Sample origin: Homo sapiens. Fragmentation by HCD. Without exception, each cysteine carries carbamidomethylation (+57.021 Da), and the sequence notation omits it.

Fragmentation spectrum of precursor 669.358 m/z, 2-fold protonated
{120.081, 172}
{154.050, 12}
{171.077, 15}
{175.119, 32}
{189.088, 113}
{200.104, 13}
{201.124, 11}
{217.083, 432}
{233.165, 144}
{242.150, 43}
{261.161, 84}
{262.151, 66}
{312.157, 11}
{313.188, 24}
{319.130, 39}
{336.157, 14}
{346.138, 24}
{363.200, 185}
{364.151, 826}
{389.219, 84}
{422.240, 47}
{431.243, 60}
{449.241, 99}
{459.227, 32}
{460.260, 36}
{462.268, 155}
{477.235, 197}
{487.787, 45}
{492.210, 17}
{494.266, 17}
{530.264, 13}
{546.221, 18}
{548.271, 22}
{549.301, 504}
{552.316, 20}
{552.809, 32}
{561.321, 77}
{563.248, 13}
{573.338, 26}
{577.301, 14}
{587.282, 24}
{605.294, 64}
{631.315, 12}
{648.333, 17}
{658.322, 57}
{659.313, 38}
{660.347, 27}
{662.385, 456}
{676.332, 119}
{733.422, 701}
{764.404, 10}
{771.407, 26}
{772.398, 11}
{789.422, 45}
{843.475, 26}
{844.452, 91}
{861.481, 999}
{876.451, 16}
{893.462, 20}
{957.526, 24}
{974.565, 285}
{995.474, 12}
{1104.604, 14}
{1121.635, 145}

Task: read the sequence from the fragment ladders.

Charge 2+ and m/z 669.358 put the neutral mass of the precursor at 1336.701 Da.

y ions, from the C-terminus, starting at water plus a proton (19.018):
y1 175.119: +156.101 = R
y2 262.151: +87.032 = S
y3 363.200: +101.049 = T
y4 462.268: +99.068 = V
y5 549.301: +87.033 = S
y6 662.385: +113.084 = L/I
y7 733.422: +71.037 = A
y8 861.481: +128.059 = Q
y9 974.565: +113.084 = L/I
y10 1121.635: +147.070 = F
From the last y ion to the intact peptide (MH+): 216.07 = a gap that may be D + T, or E + S (this step gives no order)

b ladder, read from the N-terminal end, beginning with a proton (1.007):
b2 217.083: +216.076 = a gap that may be D + T, or E + S (this step gives no order)
b3 364.151: +147.068 = F
b4 477.235: +113.084 = L/I
b5 605.294: +128.059 = Q
b6 676.332: +71.038 = A
b7 789.422: +113.090 = L/I
b8 876.451: +87.029 = S

Partial sequence: [216.076 Da]FLQALSVTSR. I and L are not distinguished.

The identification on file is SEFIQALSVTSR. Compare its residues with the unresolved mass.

216.076: SE, 216.075 by calculation
Its calculated mass is 1336.699 Da, and the precursor gives 1336.701.

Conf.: firm
Ion assignments: [(175.12, "y1"), (262.15, "y2"), (363.20, "y3"), (462.27, "y4"), (549.30, "y5"), (662.39, "y6"), (733.42, "y7"), (861.48, "y8"), (431.24, "y8^2"), (974.57, "y9"), (487.79, "y9^2"), (1121.64, "y10"), (561.32, "y10^2"), (217.08, "b2"), (364.15, "b3"), (477.24, "b4"), (605.29, "b5"), (676.33, "b6"), (789.42, "b7"), (876.45, "b8"), (843.48, "y8-18"), (844.45, "y8-17"), (422.24, "y8-18^2"), (1104.60, "y10-17"), (552.32, "y10-18^2"), (552.81, "y10-17^2"), (346.14, "b3-18"), (459.23, "b4-18"), (587.28, "b5-18"), (658.32, "b6-18"), (771.41, "b7-18"), (189.09, "a2"), (336.16, "a3"), (449.24, "a4"), (577.30, "a5"), (648.33, "a6"), (660.35, "prec-18^2"), (200.10, "internal QA"), (201.12, "internal LS"), (233.17, "internal FI-28"), (242.15, "internal IQ"), (261.16, "internal FI"), (313.19, "internal IQA"), (389.22, "internal FIQ"), (460.26, "internal FIQA"), (120.08, "imm. F")]